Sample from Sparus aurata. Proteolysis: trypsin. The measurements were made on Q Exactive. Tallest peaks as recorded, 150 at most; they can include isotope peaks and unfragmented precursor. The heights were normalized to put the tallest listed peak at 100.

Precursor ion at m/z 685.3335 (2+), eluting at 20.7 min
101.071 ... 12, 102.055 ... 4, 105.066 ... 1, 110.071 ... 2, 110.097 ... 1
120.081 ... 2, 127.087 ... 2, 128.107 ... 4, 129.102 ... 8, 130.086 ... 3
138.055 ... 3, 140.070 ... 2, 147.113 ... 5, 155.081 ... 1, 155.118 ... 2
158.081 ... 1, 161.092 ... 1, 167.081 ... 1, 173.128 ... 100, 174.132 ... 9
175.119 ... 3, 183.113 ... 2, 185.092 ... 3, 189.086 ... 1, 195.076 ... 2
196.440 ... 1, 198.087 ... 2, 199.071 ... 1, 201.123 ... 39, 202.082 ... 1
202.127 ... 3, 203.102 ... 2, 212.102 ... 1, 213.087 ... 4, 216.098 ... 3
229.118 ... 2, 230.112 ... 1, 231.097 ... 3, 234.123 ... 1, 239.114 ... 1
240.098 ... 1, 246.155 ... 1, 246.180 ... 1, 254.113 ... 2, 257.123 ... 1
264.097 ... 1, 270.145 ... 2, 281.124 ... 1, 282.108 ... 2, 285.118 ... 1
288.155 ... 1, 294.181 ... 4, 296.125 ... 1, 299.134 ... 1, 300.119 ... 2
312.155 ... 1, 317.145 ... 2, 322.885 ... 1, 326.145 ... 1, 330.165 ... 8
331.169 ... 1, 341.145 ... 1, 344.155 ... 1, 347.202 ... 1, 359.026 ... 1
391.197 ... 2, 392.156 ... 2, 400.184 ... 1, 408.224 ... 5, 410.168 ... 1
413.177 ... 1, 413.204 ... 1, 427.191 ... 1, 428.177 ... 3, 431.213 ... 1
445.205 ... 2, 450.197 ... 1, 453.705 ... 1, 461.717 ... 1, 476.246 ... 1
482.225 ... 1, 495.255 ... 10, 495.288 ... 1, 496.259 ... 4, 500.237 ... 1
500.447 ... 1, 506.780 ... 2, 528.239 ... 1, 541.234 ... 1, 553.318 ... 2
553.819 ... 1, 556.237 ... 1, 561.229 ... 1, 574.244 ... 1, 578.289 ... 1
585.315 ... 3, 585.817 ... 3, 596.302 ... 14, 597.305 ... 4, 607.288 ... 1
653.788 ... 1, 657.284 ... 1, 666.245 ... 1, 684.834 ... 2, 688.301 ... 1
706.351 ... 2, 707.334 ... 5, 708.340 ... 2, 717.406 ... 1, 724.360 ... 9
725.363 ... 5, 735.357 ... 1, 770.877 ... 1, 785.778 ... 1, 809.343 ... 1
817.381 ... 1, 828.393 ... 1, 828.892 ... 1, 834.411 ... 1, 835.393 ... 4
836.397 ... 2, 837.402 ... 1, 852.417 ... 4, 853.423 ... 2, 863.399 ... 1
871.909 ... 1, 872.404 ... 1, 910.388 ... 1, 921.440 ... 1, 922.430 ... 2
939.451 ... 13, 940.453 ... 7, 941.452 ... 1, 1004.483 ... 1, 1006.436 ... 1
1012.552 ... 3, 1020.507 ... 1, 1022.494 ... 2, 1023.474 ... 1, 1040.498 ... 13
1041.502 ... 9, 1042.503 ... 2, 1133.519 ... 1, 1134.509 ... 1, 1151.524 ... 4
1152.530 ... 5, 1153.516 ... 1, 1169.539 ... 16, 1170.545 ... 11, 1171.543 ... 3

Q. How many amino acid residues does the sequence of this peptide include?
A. It has 12 residues.

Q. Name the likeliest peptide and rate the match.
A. TVETSQQTSNFK
Match confidence: near certain, 99%

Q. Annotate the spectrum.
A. 147.113 y(1), 294.181 y(2), 408.224 y(3), 495.255 y(4), 596.302 y(5), 724.360 y(6), 852.417 y(7), 939.451 y(8), 1040.498 y(9), 1169.539 y(10), 201.123 b(2), 330.165 b(3), 431.213 b(4), 129.102 y(1)-H2O, 130.086 y(1)-NH3, 391.197 y(3)-NH3, 578.289 y(5)-H2O, 706.351 y(6)-H2O, 707.334 y(6)-NH3, 834.411 y(7)-H2O, 835.393 y(7)-NH3, 921.440 y(8)-H2O, 922.430 y(8)-NH3, 461.717 y(8)-NH3^2, 1022.494 y(9)-H2O, 1023.474 y(9)-NH3, 1151.524 y(10)-H2O, 183.113 b(2)-H2O, 312.155 b(3)-H2O, 413.204 b(4)-H2O, 500.237 b(5)-H2O, 173.128 a(2), 161.092 internal-TS-CO, 189.086 internal-TS, 198.087 internal-SQ-H2O, 202.082 internal-SN, 203.102 internal-ET-CO, 212.102 internal-QT-H2O, 213.087 internal-ET-H2O, 216.098 internal-SQ, 229.118 internal-VE, 230.112 internal-QT, 231.097 internal-ET, 257.123 internal-QQ, 299.134 internal-TSQ-H2O, 317.145 internal-TSQ, 326.145 internal-SQQ-H2O, 344.155 internal-SQQ, 445.205 internal-TSQQ, 450.197 internal-TSNF, 101.071 imm Q, 102.055 imm E, 120.081 imm F, 174.132 a(2) iso1, 202.127 b(2) iso1, 331.169 b(3) iso1, 496.259 y(4) iso1, 597.305 y(5) iso1, 708.340 y(6)-NH3 iso1, 725.363 y(6) iso1, 836.397 y(7)-NH3 iso1, 837.402 y(7)-NH3 iso2, 853.423 y(7) iso1, 940.453 y(8) iso1, 941.452 y(8) iso2, 1041.502 y(9) iso1, 1042.503 y(9) iso2, 1152.530 y(10)-H2O iso1, 1170.545 y(10) iso1, 1171.543 y(10) iso2

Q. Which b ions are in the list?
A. b2, b3 and b4.

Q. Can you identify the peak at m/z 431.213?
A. It is b(4) at m/z 431.213: the first 4 residues (TVET), charge 1+.